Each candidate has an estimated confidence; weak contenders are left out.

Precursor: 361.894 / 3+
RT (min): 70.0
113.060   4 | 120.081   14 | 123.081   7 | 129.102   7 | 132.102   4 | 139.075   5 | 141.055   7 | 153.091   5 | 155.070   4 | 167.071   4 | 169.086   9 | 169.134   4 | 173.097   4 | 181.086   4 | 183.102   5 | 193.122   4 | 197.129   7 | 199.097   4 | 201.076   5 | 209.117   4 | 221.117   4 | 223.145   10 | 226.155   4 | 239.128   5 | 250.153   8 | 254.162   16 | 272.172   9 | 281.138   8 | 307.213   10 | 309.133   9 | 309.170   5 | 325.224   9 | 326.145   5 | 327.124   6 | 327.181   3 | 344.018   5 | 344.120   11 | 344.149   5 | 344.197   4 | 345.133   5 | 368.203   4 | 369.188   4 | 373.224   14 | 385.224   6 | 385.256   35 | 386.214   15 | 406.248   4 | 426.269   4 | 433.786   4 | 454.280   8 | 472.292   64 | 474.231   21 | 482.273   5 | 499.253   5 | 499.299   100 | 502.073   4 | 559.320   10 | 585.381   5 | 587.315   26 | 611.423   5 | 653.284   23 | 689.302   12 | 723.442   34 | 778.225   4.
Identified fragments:
ion	m/z
imm(F)	120.081
y1	132.102
b2	226.155
y4++	250.153
b3-H2O	307.213
b3	325.224
internal-PVF	344.197
internal-PRN	368.203
b4-H2O	454.280
b4	472.292
y4-NH3	482.273
y4	499.299
b5	585.381
Ranking:
  KPVFLPRNL 0.99
Molecular formula: C52H86N14O11
Theoretical neutral mass: 1082.6600 Da
Intensity explained: 36%
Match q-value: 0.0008
Protein: Paired amphipathic helix protein Sin3a (SIN3A, Q96ST3)
Residues: 1122-1130
Order taken from the database: K1-P2, P6-N8

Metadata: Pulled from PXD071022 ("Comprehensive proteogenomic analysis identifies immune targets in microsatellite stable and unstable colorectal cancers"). Taxonomy: Homo sapiens. Sample conditions: material: primary tumor tissue (colon); clinical group: mucinous adenocarcinoma; extract: HLA class I peptides (W6/32 immunoprecipitation). The samples were not digested with a protease. Spectra were acquired on Orbitrap Ascend.